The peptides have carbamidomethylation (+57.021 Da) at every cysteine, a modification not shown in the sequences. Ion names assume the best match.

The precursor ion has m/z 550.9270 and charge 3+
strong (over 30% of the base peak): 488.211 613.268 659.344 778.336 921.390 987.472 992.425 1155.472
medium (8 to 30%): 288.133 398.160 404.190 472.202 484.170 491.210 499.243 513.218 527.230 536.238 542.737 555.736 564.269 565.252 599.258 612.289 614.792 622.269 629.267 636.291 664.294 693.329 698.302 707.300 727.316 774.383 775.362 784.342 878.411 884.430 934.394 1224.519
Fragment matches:
| m/z | ion |
|---|---|
| 659.344 | y5 |
| 987.472 | y8 |
| 693.329 | y11++ |
| 527.230 | b5 |
| 664.294 | b6 |
| 778.336 | b7 |
| 992.425 | b9 |
| 488.211 | b9-NH3++ |
| 1224.519 | b11-H2O |
| 499.243 | a5 |
| 513.218 | int. NFHN |
| 536.238 | int. HNFH |
Match: AGHNFHNVDYSYVK
Confidence: 0.90
Chemical formula: C75H103N21O22
Theoretical neutral mass: 1649.7587 Da
Precursor mass error: +0.3 ppm
Matched intensity: 42%
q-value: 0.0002

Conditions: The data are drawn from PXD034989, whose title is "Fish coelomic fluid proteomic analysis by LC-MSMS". Enzyme used for proteolysis: trypsin. MS instrument: timsTOF Pro.